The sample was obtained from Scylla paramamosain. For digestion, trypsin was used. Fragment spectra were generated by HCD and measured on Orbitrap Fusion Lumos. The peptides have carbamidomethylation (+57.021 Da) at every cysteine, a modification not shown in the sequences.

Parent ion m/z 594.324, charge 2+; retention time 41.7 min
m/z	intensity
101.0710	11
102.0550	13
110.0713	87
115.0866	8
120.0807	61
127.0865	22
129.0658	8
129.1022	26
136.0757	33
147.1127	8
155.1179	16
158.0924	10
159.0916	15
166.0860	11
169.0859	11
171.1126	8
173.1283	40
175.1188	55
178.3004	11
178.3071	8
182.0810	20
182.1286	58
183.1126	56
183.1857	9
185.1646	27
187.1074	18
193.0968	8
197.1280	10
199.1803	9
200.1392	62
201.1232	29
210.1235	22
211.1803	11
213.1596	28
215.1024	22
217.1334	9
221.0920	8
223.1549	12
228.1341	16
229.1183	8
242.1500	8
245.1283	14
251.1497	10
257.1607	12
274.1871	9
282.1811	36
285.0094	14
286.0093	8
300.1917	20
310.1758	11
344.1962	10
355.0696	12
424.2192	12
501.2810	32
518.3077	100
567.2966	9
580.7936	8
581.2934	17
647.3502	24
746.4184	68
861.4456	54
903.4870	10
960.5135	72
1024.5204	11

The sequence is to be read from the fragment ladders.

Precursor m/z 594.324, charge 2+, neutral mass 1186.633 Da.

y series (read from the C-terminus; start 19.018, water plus a proton):
y1 175.1188: +156.1010 = R
y2 274.1871: +99.0683 = V
y4 518.3077: +244.1206 = a gap that fits F + P, or L/I + M (order open)
y5 647.3502: +129.0425 = E
y6 746.4184: +99.0682 = V
y7 861.4456: +115.0272 = D
y8 960.5135: +99.0679 = V
From the final y ion to the full peptide (MH+): 227.13 = a gap that fits A + R, or L/I + N, or Q + V (order open)

Putting the steps together: <227.13>VDVE<244.1206>VR. This is not a full sequence.

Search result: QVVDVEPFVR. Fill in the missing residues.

- QV: calculated 227.127, observed 227.13
- PF: calculated 244.121, observed 244.1206
Total: 1186.635 Da calculated, 1186.633 Da from the precursor.

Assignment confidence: 0.99
Peak identities: 101.0710 [a1] | 102.0550 [Imm-E] | 120.0807 [Imm-F] | 158.0924 [y1-NH3] | 175.1188 [y1] | 187.1074 [VD-CO internal] | 200.1392 [a2] | 201.1232 [VE-CO internal] | 210.1235 [b2-H2O] | 215.1024 [VD internal] | 217.1334 [PF-CO internal] | 228.1341 [b2] | 229.1183 [VE internal] | 245.1283 [PF internal] | 257.1607 [y2-NH3] | 274.1871 [y2] | 310.1758 [b3-NH3] | 344.1962 [PFV internal] | 424.2192 [b4-H2O] | 501.2810 [y4-NH3] | 518.3077 [y4] | 647.3502 [y5] | 746.4184 [y6] | 861.4456 [y7] | 960.5135 [y8]